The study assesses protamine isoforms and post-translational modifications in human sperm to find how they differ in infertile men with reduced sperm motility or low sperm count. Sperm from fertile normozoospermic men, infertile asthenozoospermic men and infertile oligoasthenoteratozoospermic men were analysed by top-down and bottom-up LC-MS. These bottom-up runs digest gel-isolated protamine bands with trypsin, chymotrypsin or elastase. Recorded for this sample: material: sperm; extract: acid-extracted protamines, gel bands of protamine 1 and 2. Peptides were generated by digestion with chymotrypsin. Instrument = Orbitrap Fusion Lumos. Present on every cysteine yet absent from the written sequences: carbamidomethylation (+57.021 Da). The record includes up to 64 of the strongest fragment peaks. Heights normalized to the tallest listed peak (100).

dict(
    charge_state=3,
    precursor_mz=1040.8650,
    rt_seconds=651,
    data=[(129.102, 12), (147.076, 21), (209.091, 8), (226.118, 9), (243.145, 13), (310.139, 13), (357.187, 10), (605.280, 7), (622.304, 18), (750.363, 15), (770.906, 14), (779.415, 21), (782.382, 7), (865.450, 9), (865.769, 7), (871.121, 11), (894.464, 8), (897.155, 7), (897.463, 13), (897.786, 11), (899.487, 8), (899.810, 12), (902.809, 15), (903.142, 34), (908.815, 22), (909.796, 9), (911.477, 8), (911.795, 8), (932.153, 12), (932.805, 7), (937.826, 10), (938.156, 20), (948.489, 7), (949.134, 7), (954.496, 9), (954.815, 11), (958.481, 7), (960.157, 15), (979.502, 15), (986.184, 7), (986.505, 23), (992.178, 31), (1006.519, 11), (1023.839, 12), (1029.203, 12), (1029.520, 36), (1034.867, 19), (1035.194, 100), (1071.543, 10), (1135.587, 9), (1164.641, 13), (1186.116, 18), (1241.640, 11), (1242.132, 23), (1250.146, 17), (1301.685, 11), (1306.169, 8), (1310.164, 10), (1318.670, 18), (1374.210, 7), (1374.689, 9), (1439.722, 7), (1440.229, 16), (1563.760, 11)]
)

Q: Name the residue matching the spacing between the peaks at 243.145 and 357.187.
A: The spacing comes out at 114.042. That corresponds to asparagine (N), residue mass 114.043.

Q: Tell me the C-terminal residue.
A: That is glutamine (Q).

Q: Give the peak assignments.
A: 147.076 y1; 310.139 y2; 1164.641 y10; 779.415 y13^2; 1071.543 y18^2; 1135.587 y19^2; 1186.116 y20^2; 1250.146 y21^2; 1318.670 y22^2; 1439.722 y24^2; 960.157 y24^3; 243.145 b2; 357.187 b3; 622.304 b5; 750.363 b6; 979.502 b8; 1563.760 b13; 782.382 b13^2; 1306.169 b22^2; 770.906 y13-NH3^2; 1241.640 y21-NH3^2; 1310.164 y22-NH3^2; 226.118 b2-NH3; 605.280 b5-NH3; 1034.867 p-H2O^3; 1035.194 p-NH3^3; 1242.132 y21-NH3^2 13C; 1440.229 y24^2 13C

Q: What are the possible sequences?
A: NKNQHQTKNLNQDQQHGRKANKISYQ, secure